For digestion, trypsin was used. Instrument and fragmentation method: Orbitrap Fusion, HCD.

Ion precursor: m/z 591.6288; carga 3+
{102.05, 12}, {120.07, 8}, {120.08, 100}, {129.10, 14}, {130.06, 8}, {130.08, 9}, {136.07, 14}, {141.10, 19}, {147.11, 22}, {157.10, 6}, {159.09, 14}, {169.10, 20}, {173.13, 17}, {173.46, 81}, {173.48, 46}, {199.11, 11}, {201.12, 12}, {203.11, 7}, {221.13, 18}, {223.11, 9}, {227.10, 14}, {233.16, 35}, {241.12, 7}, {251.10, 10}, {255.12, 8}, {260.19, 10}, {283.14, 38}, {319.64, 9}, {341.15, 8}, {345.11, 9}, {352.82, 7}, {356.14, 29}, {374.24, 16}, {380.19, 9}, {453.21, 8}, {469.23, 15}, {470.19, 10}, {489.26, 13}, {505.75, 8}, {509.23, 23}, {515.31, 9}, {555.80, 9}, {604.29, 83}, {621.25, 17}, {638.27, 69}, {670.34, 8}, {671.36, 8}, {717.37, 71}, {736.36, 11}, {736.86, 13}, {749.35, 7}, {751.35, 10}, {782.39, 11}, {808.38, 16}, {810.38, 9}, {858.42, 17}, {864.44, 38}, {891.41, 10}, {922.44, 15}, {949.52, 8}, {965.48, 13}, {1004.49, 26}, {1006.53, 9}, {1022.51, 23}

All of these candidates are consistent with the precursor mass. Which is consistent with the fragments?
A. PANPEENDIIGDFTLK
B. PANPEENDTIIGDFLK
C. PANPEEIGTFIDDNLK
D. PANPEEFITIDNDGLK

Choice C (PANPEEIGTFIDDNLK).

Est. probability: 0.99
Identified fragments: E immonium 102.05 | F immonium 120.08 | y1-H2O 129.10 | y1-NH3 130.08 | a2 141.10 | y1 147.11 | b2 169.10 | int(PE-CO) 199.11 | int(PE) 227.10 | y2 260.19 | b3 283.14 | int(PEE) 356.14 | y3 374.24 | b4 380.19 | int(PEEI) 469.23 | int(NPEE) 470.19 | y4 489.26 | b5 509.23 | y5 604.29 | b6-NH3 621.25 | b6 638.27 | y6 717.37 | y13-H2O^2+ 736.86 | b7 751.35 | b8 808.38 | y7 864.44 | b9-H2O 891.41 | y8 965.48 | y9-H2O 1004.49 | y9 1022.51